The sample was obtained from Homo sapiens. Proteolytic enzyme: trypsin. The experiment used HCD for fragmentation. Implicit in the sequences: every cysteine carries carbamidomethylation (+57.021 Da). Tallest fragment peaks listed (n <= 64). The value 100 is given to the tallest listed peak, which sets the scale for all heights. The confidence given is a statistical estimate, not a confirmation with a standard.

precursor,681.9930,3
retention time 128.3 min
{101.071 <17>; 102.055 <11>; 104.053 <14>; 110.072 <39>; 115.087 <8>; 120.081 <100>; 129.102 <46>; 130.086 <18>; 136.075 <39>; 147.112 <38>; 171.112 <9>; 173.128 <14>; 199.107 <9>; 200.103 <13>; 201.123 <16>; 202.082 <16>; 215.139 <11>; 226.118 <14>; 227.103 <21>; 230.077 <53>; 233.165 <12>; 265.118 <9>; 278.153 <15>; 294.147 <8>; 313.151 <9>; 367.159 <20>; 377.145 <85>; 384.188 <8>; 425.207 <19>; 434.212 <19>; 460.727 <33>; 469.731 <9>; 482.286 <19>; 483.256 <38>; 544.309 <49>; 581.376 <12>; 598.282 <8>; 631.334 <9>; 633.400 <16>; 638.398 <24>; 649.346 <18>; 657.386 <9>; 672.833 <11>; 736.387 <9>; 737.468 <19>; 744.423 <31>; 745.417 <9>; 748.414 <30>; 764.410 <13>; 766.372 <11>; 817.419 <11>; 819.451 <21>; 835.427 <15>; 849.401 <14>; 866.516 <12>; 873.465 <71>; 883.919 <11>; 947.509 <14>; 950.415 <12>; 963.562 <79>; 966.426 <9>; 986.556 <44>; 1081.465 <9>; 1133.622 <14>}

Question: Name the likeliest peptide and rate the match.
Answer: MRIFTVAQM(+15.99)DDNSIQMK
How sure: fairly confident
Alternative assignments: MRIFTVAQMDDNSIQM(+15.99)K, doubtful

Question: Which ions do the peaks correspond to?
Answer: 101.071 [immonium Q], 104.053 [immonium M], 120.081 [immonium F], 129.102 [y1-H2O], 130.086 [y1-NH3], 147.112 [y1], 201.123 [b3++], 278.153 [y2], 631.334 [b5-H2O], 649.346 [b5], 748.414 [b6], 819.451 [b7], 883.919 [b15++], 947.509 [b8], 950.415 [y8]

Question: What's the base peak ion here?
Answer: The peak at m/z 120.081 belongs to immonium F, i.e. the immonium ion of phenylalanine.

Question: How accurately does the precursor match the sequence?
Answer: Error -0.8 ppm vs. calculated m/z 681.9935.

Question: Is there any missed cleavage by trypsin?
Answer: Yes, 1; the enzyme did not cut after R2.